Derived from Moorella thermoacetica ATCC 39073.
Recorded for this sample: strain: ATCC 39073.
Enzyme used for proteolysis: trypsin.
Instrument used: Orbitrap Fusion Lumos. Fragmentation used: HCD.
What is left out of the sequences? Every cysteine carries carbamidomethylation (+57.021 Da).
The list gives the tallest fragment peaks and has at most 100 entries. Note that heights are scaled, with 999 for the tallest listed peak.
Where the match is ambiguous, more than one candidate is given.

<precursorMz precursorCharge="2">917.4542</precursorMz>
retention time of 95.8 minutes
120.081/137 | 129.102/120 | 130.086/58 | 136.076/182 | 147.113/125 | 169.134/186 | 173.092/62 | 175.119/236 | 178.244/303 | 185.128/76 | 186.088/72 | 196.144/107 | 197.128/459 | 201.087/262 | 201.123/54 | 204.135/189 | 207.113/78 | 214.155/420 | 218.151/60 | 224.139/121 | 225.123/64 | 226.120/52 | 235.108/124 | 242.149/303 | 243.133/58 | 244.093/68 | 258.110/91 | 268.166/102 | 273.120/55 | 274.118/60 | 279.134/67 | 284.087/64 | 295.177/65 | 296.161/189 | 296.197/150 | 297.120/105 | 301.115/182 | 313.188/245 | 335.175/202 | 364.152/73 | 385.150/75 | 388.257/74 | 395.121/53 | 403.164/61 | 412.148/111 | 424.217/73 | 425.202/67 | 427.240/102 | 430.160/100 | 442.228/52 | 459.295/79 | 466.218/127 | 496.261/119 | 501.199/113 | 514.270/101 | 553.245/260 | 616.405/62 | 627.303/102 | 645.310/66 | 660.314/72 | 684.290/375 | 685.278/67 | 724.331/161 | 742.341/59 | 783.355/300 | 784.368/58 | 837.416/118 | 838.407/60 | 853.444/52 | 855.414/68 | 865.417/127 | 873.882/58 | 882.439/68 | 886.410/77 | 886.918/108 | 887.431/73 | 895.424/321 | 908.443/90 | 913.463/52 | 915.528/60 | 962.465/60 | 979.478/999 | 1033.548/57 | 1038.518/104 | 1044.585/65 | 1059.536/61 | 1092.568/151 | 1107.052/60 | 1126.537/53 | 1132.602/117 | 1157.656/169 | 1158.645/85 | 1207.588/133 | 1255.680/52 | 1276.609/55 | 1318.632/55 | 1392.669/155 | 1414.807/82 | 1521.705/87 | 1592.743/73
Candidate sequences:
  QLAEGQDIPVVMSMMGK | 99%
PTMs: none | Molecular formula: C77H132N20O25S3 | Calculated monoisotopic mass: 1832.8835 Da | Share of listed intensity explained: 63% | Backbone bonds with an ion: 14 of 16 | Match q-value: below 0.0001 | Observed mass: 1832.894 Da
Fragment annotation: y1-18 (129.102), y1-17 (130.086), y1 (147.113), internal-PV-28 (169.134), internal-AE-28 (173.092), internal-LA (185.128), internal-GQ (186.088), internal-PV (197.128), internal-AE (201.087), y2 (204.135), a2 (214.155), b2-18 (224.139), b2-17 (225.123), b2 (242.149), internal-QD (244.093), internal-AEG (258.110), b3-18 (295.177), b3-17 (296.161), internal-PVV (296.197), internal-GQD (301.115), b3 (313.188), y3 (335.175), b4-18 (424.217), b4-17 (425.202), internal-PVVM (427.240), internal-EGQD (430.160), b4 (442.228), y4 (466.218), internal-PVVMS (514.270), y5 (553.245), b6 (627.303), internal-PVVMSM (645.310), y6 (684.290), b7-18 (724.331), b7 (742.341), y7 (783.355), b8-18 (837.416), b8-17 (838.407), b8 (855.414), y8 (882.439), precursor-18^2+ (908.443), y9-17 (962.465), y9 (979.478), b10-18 (1033.548), y10 (1092.568), b11-18 (1132.602), y11 (1207.588), y12-17 (1318.632), y13 (1392.669), y14 (1521.705), y15 (1592.743)